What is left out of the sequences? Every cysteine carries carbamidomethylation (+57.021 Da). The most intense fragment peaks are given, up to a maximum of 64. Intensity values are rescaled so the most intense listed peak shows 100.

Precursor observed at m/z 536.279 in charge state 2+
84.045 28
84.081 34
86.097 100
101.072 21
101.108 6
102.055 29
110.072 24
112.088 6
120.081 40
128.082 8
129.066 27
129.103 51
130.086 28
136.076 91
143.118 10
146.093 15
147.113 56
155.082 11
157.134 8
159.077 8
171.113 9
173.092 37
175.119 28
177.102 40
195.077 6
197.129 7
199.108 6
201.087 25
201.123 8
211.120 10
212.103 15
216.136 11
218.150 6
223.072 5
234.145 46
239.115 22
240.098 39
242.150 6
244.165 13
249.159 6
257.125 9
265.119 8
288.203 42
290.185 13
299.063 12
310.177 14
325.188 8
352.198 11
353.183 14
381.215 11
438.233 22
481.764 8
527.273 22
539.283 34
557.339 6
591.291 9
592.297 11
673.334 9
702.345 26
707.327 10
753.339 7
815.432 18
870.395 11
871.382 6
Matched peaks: {"y1": 147.113, "y2": 234.145, "y3": 381.215, "y4": 438.233, "y5": 539.283, "y6": 702.345, "y7": 815.432, "b2": 257.125, "y1-H2O": 129.103, "y1-NH3": 130.086, "y2-H2O": 216.136, "b2-H2O": 239.115, "b2-NH3": 240.098, "b3-H2O": 352.198, "b3-NH3": 353.183, "b6-H2O": 673.334, "a1": 101.072, "p-H2O^2+": 527.273, "internal TG": 159.077, "internal QL": 242.150, "internal YT": 265.119, "imm Q-NH3": 84.045, "imm K-NH3": 84.081, "imm L/I": 86.097, "imm K": 101.108, "imm F": 120.081, "imm Y": 136.076}
Best hit: QQLYTGFSK (confidence 0.99)
Chemical formula: C49H74N12O15; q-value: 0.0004; Neutral mass: 1070.543 Da; Residues whose order the peaks leave open: none

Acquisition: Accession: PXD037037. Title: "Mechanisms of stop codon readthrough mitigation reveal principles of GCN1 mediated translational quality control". Species listed for the study: Caenorhabditis elegans and Homo sapiens. Digestion enzyme: trypsin. Setup: Q Exactive HF, HCD.